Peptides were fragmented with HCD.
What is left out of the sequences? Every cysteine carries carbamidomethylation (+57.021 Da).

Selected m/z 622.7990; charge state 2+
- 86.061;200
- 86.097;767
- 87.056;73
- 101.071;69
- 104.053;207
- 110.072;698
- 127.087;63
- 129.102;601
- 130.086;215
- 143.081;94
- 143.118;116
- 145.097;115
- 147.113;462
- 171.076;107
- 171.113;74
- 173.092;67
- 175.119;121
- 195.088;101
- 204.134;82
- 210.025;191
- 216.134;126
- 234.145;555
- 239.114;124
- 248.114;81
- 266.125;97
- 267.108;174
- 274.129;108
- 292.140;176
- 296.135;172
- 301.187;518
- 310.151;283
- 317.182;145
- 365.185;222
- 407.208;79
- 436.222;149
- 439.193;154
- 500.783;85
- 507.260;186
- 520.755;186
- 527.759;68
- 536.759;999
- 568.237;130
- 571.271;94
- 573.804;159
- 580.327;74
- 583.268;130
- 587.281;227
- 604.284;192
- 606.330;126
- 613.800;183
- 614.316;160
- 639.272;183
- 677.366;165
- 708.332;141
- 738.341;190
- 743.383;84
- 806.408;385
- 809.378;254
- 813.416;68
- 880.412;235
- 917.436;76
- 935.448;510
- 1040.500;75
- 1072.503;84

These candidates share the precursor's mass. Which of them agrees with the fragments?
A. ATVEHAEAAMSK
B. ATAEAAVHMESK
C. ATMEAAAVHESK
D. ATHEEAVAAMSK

D, ATHEEAVAAMSK. Matches among the b and y ions: 12 for A, 7 for B, 6 for C and 20 for D.

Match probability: 99%
Ions assigned: imm M (104.053), imm H (110.072), y(1)-H2O (129.102), y(1)-NH3 (130.086), int(AA) (143.081), int(AV-CO) (143.118), a(2) (145.097), y(1) (147.113), int(AV) (171.113), b(2) (173.092), y(2)-H2O (216.134), y(2) (234.145), int(TH) (239.114), int(HE) (267.108), b(3)-H2O (292.140), b(3) (310.151), y(3) (365.185), y(4) (436.222), b(4) (439.193), y(5) (507.260), y(10)++ (536.759), b(5) (568.237), y(11)++ (587.281), y(6) (606.330), precursor-H2O++ (613.800), b(6) (639.272), y(7) (677.366), b(7) (738.341), y(8) (806.408), b(8) (809.378), b(9) (880.412), y(9)-H2O (917.436), y(9) (935.448), y(10) (1072.503)